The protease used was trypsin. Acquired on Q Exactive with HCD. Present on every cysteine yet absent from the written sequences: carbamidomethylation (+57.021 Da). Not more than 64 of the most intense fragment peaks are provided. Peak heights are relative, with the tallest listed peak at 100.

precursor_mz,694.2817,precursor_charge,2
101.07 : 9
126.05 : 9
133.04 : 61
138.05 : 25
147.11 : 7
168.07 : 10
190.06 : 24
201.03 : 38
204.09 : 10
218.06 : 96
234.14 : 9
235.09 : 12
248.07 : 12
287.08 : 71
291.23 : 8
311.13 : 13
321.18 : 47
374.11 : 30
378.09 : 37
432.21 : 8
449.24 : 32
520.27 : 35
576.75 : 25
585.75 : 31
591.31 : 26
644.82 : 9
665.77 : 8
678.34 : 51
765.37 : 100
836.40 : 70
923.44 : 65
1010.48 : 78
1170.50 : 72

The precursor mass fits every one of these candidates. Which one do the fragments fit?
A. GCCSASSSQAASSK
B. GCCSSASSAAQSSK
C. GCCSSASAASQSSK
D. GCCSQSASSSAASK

Select B (GCCSSASSAAQSSK). A count of matched b and y ions gives 13 for A, 16 for B, 14 for C and 9 for D.

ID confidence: confident, 99%
Peak labels: 101.07 (imm Q), 133.04 (imm C(cam)), 147.11 (y1), 190.06 (a2), 218.06 (b2), 234.14 (y2), 248.07 (internal CS), 321.18 (y3), 378.09 (b3), 432.21 (y4-NH3), 449.24 (y4), 520.27 (y5), 576.75 (y12-H2O++), 585.75 (y12++), 591.31 (y6), 665.77 (y13++), 678.34 (y7), 765.37 (y8), 836.40 (y9), 923.44 (y10), 1010.48 (y11), 1170.50 (y12)